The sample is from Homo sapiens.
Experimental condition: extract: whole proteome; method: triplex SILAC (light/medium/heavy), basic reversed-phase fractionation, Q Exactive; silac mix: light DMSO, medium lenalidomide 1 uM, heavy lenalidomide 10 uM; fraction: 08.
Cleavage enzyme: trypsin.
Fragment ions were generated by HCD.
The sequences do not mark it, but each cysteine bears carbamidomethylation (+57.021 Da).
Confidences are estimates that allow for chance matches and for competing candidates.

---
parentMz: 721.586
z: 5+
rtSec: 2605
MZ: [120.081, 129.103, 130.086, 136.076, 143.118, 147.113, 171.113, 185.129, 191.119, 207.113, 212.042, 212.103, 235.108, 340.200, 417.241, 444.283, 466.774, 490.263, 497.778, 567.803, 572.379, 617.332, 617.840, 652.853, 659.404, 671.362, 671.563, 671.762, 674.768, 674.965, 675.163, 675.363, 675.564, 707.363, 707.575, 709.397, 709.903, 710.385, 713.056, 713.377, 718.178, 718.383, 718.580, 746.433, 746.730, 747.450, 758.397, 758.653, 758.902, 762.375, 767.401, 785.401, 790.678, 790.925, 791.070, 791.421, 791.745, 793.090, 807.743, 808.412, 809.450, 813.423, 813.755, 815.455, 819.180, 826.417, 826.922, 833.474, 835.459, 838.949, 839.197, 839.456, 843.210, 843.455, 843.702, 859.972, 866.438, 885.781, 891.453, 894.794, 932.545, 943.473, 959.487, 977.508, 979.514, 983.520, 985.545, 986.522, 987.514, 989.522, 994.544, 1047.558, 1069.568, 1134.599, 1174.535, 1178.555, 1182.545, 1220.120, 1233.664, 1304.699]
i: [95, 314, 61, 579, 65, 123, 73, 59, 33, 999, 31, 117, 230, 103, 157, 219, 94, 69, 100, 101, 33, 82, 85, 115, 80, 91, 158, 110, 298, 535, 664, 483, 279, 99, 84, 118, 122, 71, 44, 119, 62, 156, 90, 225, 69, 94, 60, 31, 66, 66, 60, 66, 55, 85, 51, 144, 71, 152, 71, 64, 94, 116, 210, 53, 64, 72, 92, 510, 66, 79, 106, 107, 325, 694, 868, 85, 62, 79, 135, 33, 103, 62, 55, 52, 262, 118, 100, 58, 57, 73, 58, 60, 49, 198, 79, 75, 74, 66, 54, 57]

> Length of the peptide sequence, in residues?
The peptide is 35 residues long.

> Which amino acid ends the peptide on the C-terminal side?
The residue is lysine (K).

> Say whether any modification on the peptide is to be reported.
No reportable modification.

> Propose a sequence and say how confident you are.
* AYPNKGVGQANKPDETSKTSILAVSDVSSSKPSIK - 0.99

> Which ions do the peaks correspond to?
- y1-H2O, 129.103
- y1-NH3, 130.086
- Imm-Y, 136.076
- y1, 147.113
- a2, 207.113
- b2, 235.108
- PNK internal, 340.200
- y8 2+, 417.241
- y4, 444.283
- y9 2+, 466.774
- y11 2+, 567.803
- y5, 572.379
- y12 2+, 617.332
- y13 2+, 652.853
- y6, 659.404
- y14 2+, 709.397
- y14 2+ M+1, 709.903
- p-NH3 5+, 718.178
- p-NH3 5+ M+1, 718.383
- p-NH3 5+ M+2, 718.580
- y7, 746.433
- b22 3+, 767.401
- b15 2+, 785.401
- b23 3+, 791.070
- y16 2+, 809.450
- y8-H2O, 815.455
- y8, 833.474
- y24 3+, 835.459
- y17 2+, 859.972
- b26 3+, 891.453
- y9, 932.545
- b18 2+, 943.473
- b10, 986.522
- y10, 1047.558
- y11, 1134.599
- y12, 1233.664
- y13, 1304.699

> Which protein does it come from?
Zinc finger protein 638 (ZNF638, Q14966), residues 1361 to 1395.

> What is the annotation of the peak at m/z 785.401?
m/z: 785.401 | Ion: b15 2+ | Description: the first 15 residues (AYPNKGVGQANKPDE), charge 2+

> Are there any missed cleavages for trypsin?
2 left uncut: after K5 and K18.

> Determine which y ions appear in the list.
y1, y4, y5, y6, y7, y8, y9, y10, y11, y12, y13, y14, y16, y17 and y24.